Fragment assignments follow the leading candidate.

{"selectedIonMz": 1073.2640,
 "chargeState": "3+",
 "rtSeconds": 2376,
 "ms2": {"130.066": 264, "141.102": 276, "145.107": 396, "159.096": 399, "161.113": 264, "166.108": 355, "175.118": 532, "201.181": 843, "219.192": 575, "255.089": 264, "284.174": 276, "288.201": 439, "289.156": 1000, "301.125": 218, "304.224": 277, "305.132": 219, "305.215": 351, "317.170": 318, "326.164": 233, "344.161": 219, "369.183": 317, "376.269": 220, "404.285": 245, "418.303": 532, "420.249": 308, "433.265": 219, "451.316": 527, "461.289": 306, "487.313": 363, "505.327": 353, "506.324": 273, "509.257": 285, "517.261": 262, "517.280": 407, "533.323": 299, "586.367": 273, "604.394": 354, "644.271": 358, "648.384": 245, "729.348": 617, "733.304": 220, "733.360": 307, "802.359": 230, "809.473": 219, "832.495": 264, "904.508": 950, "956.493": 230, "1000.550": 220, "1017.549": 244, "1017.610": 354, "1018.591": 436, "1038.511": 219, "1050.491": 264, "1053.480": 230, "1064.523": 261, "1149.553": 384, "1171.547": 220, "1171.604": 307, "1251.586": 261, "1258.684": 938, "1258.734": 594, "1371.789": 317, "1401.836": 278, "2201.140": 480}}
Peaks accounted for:
y1 +R 175.12
y2 +N 289.16
y4 +LD 517.28
y6 +PD 729.35
y8 +PK[iTRAQ8plex] 1258.68
y9 +L 1371.79
y16 2201.14
b1 +[iTRAQ8plex]-L 418.30
b2 +S 505.33
b3 +V 604.39
b6 +GQD 904.51
b2-H2O 487.31
b7-NH3 1000.55
Match: [iTRAQ8plex]-LSVGQDLPPNYGDWLPK[iTRAQ8plex]PDLDNR (confidence 0.99)
PTMs: an iTRAQ 8-plex tag on the N-terminus and an iTRAQ 8-plex tag on K17
Molecular formula: C131[13C]14H225N37[15N]2O43
Share of listed intensity explained: 31%
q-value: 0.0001
Residues the ladder does not order: G4-D6, P8-W14, P16-K17, P18-D19, L20-D21

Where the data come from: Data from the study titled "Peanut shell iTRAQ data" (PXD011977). Source organism: Arachis hypogaea. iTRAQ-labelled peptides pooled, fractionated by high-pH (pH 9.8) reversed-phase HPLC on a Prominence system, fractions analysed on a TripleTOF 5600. Recorded for this sample: run type: fraction series; material: shell; extract: high-pH reversed-phase peptide fraction; itraq channels: mixed treatment conditions. Proteolysis was carried out with trypsin. For these measurements the instrument was TripleTOF 5600.